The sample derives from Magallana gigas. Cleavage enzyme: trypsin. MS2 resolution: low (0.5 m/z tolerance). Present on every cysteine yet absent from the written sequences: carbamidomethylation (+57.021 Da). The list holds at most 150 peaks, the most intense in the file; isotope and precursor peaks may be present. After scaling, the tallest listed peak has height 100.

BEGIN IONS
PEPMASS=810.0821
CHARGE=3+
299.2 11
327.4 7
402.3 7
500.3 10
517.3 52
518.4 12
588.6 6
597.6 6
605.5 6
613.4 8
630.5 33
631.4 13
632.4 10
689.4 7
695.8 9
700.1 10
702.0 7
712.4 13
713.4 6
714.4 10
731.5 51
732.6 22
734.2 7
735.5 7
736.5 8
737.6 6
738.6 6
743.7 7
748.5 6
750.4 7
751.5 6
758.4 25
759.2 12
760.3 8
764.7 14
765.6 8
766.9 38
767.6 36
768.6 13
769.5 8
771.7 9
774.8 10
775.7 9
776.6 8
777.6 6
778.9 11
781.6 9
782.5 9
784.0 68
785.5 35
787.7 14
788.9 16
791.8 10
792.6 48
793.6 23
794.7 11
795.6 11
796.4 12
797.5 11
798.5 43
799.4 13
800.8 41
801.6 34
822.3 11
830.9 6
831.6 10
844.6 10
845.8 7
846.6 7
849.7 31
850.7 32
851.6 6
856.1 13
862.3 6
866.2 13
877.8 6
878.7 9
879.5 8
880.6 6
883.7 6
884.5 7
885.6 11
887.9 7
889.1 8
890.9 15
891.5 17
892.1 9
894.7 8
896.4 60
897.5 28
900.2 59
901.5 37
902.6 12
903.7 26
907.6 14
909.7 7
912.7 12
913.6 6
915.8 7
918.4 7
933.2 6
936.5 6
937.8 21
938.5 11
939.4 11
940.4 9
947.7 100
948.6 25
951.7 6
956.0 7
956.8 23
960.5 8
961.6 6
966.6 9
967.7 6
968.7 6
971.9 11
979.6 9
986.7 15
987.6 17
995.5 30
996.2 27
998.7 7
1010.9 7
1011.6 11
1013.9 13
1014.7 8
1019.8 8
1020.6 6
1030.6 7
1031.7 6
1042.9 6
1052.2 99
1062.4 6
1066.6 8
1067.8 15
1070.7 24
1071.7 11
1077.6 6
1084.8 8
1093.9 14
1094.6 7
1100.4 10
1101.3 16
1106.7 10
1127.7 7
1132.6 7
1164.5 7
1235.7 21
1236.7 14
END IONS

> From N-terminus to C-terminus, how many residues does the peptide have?
Number of residues: 20.

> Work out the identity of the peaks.
mz,ion
402.3,y3
517.3,y4
630.5,y5
731.5,y6
844.6,y7
901.5,y8
1030.6,y9
766.9,y13²⁺
912.7,y15²⁺
605.5,b5
896.4,b7
1106.7,b9
1235.7,b10
700.1,b11²⁺
849.7,b14²⁺
900.2,b15²⁺
956.8,b16²⁺
1070.7,b18²⁺
1127.7,b19²⁺
500.3,y4-NH3
613.4,y5-NH3
714.4,y6-NH3
884.5,y8-NH3
784.0,b13-H2O²⁺
947.7,b16-H2O²⁺
518.4,y4 13C
631.4,y5 13C
732.6,y6 13C
897.5,b7 13C
902.6,y8 13C
1236.7,b10 13C

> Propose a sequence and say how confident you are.
IYLSQYQPLEYEGLTLDLNR
ID confidence: high